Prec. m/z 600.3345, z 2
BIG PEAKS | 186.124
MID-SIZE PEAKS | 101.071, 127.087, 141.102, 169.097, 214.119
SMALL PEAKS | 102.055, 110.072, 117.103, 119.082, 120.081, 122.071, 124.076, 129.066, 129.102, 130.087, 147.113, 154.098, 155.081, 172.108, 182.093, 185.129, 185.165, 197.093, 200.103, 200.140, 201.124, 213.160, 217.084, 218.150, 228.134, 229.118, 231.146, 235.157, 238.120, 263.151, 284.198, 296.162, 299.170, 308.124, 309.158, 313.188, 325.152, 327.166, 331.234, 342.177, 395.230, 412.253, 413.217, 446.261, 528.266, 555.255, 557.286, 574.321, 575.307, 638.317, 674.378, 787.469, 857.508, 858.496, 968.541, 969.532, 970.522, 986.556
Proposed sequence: NVQALVEN[Deamidated]LAK [0.99]
Mods: deamidation on N8
Calculated monoisotopic mass: 1198.6558 Da
Explained intensity: 71%
Cleavages seen: 9 of 10
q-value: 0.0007
Taxon: Cupriavidus necator
Precursor neutral mass: 1198.654 Da
Residues the ladder does not order: N1-V2
Matched peaks:
147.113	y1
218.150	y2
331.234	y3
446.261	y4
575.307	y5
674.378	y6
787.469	y7
858.496	y8
986.556	y9
214.119	b2
342.177	b3
413.217	b4
129.102	y1-H2O
130.087	y1-NH3
200.140	y2-H2O
201.124	y2-NH3
557.286	y5-H2O
968.541	y9-H2O
969.532	y9-NH3
197.093	b2-NH3
325.152	b3-NH3
186.124	a2
172.108	int QA-CO
185.129	int AL
185.165	int LV-CO
200.103	int QA
213.160	int LV
228.134	int VQ
229.118	int VE
284.198	int ALV
299.170	int VQA
313.188	int QAL
101.071	Q immonium
102.055	E immonium

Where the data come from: The sample analysed here came from Cupriavidus necator H16. Recorded for this sample: strain: Re2058/pCB113 (derived from H16); material: promoter pull-down eluate from crude protein extract; medium: mineral salts medium with canola oil and urea; treatment: promoter DNA pull-down. Enzymatic digestion was performed using trypsin. Recorded on Q Exactive HF. Peaks come from MaxQuant's processed lists, in which most multiply charged fragments are given as 1+.